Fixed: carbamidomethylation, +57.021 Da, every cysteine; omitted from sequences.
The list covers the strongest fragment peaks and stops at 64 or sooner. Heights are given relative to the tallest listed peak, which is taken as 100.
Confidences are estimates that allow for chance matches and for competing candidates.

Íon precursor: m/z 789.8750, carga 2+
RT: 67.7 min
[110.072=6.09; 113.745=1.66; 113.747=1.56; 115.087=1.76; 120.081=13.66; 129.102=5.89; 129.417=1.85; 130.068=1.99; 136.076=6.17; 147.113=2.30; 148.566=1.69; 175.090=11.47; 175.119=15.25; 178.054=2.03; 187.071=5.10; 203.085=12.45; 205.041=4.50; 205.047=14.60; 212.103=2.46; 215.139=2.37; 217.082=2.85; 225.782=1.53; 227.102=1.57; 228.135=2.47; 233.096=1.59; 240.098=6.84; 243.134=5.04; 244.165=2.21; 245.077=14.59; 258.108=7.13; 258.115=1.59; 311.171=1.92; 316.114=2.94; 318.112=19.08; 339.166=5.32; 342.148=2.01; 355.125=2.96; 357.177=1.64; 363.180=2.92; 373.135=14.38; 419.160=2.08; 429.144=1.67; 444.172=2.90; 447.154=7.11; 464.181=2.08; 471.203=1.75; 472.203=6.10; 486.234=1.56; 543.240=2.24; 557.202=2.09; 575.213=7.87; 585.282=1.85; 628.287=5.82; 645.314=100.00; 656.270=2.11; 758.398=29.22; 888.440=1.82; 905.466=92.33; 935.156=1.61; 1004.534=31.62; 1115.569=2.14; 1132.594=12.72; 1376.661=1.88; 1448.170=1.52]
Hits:
1. MADEQVFIPNAGMR | 99%
PTMs: none | Chemical formula: C67H107N19O21S2 | Backbone bonds with an ion: 9 of 13 | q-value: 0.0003 | Precursor neutral mass: 1577.735 Da | Order taken from the database: M1-A2, P9-A11, G12-M13
Fragment assignments: 175.119 (y1); 363.180 (y3); 645.314 (y6); 758.398 (y7); 905.466 (y8); 1004.534 (y9); 1132.594 (y10); 1376.661 (y12); 203.085 (b2); 318.112 (b3); 447.154 (b4); 575.213 (b5); 628.287 (y6-NH3); 888.440 (y8-NH3); 1115.569 (y10-NH3); 429.144 (b4-H2O); 557.202 (b5-H2O); 656.270 (b6-H2O); 175.090 (a2); 419.160 (a4); 187.071 (int AD); 212.103 (int PN); 217.082 (int DE-CO); 228.135 (int QV); 240.098 (int EQ-H2O); 245.077 (int DE); 258.108 (int EQ); 316.114 (int ADE); 339.166 (int EQV-H2O); 355.125 (int DEQ-H2O); 357.177 (int EQV); 373.135 (int DEQ); 444.172 (int ADEQ); 471.203 (int PNAGM); 472.203 (int DEQV); 120.081 (immonium F)

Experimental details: Digestion protease: trypsin. The experiment used Q Exactive as its mass spectrometer.